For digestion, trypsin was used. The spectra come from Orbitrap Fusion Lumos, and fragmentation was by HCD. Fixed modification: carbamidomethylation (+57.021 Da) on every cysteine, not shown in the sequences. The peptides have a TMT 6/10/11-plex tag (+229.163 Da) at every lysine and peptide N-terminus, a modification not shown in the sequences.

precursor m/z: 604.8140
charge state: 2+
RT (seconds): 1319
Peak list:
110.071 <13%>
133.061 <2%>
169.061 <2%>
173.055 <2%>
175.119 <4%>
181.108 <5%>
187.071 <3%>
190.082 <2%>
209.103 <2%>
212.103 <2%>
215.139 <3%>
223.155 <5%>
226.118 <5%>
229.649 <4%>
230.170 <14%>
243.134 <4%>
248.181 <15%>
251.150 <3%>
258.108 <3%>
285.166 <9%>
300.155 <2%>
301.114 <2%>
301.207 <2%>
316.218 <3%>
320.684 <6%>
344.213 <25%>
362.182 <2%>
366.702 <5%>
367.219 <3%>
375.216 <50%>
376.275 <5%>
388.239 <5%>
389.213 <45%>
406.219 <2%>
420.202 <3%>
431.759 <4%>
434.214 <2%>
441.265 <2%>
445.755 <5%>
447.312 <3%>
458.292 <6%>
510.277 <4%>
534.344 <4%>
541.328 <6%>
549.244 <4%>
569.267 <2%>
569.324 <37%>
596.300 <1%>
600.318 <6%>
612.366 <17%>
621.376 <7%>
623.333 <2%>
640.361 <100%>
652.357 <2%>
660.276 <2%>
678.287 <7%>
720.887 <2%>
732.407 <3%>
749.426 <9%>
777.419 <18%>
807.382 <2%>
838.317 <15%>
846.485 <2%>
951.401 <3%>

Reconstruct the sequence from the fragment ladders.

The neutral mass of the precursor (m/z 604.8140, 2+) is 1207.613 Da.

Reading from the C-terminal end, the y series starts at water plus a proton (19.018):
y1 133.061: +114.043 = N
y2 190.082: +57.021 = G
y? 569.267: +379.185 = a gap, not read here
MH+ minus the last y ion: 639.35 = a gap, not read here

b series read N-terminus first; origin at a proton (1.007):
b1 344.213: +343.206 = N with the terminal +229.16
b2 441.265: +97.052 = P
b3 569.324: +128.059 = Q
b4 640.361: +71.037 = A
b5 777.419: +137.058 = H

Joining the ladders at b 777.419 and y 190.082: 242.13 = a gap that could be E + L/I

The steps fix NPQAH{242.13}GN, where a mass stands for residues that they leave open.

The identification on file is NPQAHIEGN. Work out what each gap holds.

The gap of 242.13 is IE, calculated 242.127.
The whole peptide comes to 1207.615 Da, against 1207.613 measured.

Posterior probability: 99%
Fragment matches: 640.361 = b4 | 389.213 = b5++ | 569.324 = b3 | 344.213 = b1 | 777.419 = b5 | 612.366 = a4 | 230.170 = intact tag | 110.071 = Imm-H | 749.426 = a5 | 541.328 = a3 | 181.108 = internal AH-CO | 223.155 = internal HI-CO | 445.755 = b6++ | 226.118 = internal PQ | 510.277 = b7++ | 243.134 = internal IE | 187.071 = internal EG | 316.218 = a1 | 215.139 = internal IE-CO | 251.150 = internal HI | 301.114 = y3-H2O | 441.265 = b2 | 623.333 = b4-NH3 | 209.103 = internal AH | 173.055 = y2-NH3 | 434.214 = internal PQAH | 569.267 = y5 | 169.061 = internal EG-H2O | 190.082 = y2 | 133.061 = y1 | 300.155 = internal IEG | 596.300 = p-NH3++